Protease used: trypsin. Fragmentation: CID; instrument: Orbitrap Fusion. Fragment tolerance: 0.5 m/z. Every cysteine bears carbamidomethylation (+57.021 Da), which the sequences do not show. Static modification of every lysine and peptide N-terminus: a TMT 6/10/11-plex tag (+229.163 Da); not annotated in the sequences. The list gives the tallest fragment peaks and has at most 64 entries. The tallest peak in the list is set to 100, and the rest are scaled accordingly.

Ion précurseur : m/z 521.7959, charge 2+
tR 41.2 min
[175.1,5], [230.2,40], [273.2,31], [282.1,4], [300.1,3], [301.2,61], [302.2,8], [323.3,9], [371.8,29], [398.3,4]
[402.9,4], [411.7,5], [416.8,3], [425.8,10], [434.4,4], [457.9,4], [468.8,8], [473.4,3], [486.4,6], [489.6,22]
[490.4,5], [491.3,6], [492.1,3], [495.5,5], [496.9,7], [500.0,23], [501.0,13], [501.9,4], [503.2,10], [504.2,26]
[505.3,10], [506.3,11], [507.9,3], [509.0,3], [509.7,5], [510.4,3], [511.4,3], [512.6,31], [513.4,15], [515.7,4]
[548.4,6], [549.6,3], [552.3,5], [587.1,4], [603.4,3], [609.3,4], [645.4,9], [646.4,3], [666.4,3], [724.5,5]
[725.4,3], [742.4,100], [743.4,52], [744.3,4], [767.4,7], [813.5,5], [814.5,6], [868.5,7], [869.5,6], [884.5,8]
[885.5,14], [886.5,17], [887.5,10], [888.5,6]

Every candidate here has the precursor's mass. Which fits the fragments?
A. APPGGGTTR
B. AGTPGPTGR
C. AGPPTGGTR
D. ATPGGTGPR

A
Matches among the b and y ions: 16 for A, 5 for B, 8 for C and 5 for D.

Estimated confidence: 0.99
Peak identities: {"y1": 175.1, "y5": 491.3, "y6": 548.4, "y7": 645.4, "y7++": 323.3, "y8": 742.4, "y8++": 371.8, "b1": 301.2, "b2": 398.3, "b3": 495.5, "b4": 552.3, "b5": 609.3, "b6": 666.4, "b7": 767.4, "b8": 868.5, "y8-H2O": 724.5, "a1": 273.2, "precursor-H2O++": 512.6, "y7 iso1": 646.4, "y8 iso1": 743.4}